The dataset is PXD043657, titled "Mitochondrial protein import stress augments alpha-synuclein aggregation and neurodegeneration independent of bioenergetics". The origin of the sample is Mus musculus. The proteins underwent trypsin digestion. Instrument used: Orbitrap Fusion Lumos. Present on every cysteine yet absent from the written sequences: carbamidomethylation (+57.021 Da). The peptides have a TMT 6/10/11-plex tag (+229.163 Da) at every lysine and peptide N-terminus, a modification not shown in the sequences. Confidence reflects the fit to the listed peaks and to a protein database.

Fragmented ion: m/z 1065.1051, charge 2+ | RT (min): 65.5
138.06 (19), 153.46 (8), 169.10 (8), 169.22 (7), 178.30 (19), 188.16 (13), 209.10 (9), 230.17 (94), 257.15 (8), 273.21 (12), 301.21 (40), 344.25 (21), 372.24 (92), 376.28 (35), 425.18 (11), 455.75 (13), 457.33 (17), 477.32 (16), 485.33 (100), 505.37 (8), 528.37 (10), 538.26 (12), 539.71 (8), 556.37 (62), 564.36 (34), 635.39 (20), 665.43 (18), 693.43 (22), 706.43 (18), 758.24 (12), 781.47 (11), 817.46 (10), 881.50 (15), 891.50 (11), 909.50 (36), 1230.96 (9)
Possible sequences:
- AALAHSEIATTQAASTK: 99%
Modified residues: only the fixed ones; Mass error: +2.9 ppm; Share of listed intensity explained: 82%; Bonds covered: 11 of 16; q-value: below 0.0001; From protein: Plectin (Plec, Q9QXS1); Protein positions: 2752-2768; Species: Mus musculus; Measured neutral mass: 2128.196 Da
Fragment assignments:
| m/z | ion |
|---|---|
| 376.28 | y1 +K |
| 477.32 | y2 +T |
| 564.36 | y3 +S |
| 635.39 | y4 +A |
| 706.43 | y5 +A |
| 301.21 | b1 +A |
| 372.24 | b2 +A |
| 485.33 | b3 +L |
| 556.37 | b4 +A |
| 693.43 | b5 +H |
| 909.50 | b7 +SE |
| 817.46 | y6-NH3 |
| 891.50 | b7-H2O |
| 273.21 | a1 |
| 344.25 | a2 |
| 457.33 | a3 |
| 528.37 | a4 |
| 665.43 | a5 |
| 881.50 | a7 |
| 209.10 | int AH |
| 425.18 | int AHSE |
| 230.17 | intact tag |